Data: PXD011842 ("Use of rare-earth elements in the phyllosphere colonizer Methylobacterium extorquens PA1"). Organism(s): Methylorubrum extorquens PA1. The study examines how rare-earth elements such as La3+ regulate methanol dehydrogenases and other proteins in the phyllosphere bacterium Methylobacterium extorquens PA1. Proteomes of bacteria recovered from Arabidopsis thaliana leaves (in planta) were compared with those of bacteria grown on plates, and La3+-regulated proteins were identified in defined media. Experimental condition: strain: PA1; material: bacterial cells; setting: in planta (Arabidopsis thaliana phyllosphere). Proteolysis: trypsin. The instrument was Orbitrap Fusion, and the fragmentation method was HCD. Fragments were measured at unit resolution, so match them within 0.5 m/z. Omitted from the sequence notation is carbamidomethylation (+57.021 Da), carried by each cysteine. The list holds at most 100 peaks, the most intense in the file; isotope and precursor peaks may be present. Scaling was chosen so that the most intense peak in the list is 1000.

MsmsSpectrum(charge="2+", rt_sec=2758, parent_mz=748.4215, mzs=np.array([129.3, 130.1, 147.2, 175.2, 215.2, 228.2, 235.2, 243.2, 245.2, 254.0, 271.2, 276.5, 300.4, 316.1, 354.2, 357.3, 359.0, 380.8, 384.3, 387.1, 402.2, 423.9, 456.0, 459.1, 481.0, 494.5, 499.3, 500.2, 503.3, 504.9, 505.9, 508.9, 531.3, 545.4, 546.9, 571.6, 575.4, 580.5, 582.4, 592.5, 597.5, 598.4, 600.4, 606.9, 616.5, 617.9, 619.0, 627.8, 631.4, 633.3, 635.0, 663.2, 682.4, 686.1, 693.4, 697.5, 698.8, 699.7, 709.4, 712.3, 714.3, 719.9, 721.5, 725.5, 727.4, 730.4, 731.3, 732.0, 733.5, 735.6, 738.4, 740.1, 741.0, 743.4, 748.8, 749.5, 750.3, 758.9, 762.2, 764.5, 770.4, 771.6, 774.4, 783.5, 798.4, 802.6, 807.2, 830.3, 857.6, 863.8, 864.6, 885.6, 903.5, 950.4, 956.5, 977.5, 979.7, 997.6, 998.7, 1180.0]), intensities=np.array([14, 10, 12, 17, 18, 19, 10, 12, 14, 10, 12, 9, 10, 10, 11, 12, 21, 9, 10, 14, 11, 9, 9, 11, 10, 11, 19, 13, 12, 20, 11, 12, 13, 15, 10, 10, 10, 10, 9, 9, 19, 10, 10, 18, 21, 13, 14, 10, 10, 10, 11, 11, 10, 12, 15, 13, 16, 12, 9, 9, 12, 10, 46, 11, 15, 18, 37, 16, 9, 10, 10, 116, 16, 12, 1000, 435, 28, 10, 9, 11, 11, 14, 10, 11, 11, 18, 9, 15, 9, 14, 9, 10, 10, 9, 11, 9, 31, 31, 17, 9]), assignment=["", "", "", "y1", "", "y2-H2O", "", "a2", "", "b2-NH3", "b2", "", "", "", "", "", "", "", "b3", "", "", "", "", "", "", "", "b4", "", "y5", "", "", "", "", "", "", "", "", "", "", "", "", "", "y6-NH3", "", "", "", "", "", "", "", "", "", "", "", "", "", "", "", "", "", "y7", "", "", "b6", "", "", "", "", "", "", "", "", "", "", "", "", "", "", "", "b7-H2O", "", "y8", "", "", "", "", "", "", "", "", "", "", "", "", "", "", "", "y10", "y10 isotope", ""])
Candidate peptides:
* NRIDLIGPNVTGAR, probability 0.99
PTMs: none
Elemental formula: C63H110N22O20
Calculated mass: 1494.8267 Da
Precursor error: +1.2 ppm
Matched intensity: 8%
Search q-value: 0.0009
Residues whose order the peaks leave open: N1-R2, P8-N9, V10-A13